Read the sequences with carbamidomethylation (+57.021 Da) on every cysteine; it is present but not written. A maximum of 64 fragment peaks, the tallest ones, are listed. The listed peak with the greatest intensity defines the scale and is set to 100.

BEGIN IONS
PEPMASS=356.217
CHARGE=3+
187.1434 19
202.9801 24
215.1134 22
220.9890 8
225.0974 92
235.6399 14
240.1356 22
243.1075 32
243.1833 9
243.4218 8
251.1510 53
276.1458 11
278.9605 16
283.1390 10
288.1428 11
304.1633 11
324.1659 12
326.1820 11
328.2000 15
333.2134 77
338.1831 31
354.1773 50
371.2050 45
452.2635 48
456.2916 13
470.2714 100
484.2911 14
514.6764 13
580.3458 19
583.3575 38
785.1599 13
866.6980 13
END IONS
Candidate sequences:
1. KGGGALLHSVK, highly likely, 90%
PTMs: none | Chemical formula: C47H83N15O13 | Intensity explained: 74% | Bond coverage: 4 of 10 | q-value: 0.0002 | Organism: Homo sapiens | Observed mass: 1065.629 Da
Assigned peaks: 470.27 y4 | 225.10 internal HS | 333.21 y3 | 251.15 internal LH | 354.18 b5-NH3 | 452.26 y4-H2O | 371.21 b5 | 583.36 y5 | 243.11 internal GGGA | 338.18 internal LHS | 580.35 b7-NH3 | 235.64 y4^2 | 484.29 b6 | 456.29 a6 | 324.17 internal HSV | 283.14 b4-NH3

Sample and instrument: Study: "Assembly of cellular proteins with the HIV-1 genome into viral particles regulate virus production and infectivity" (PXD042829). The sample derives from Homo sapiens. Recorded for this sample: strain: SupT1; material: Flag immunoprecipitate from cell lysate. Cleavage enzyme: trypsin. The data come from Q Exactive. Note that fragments of known charge are reported as if singly charged.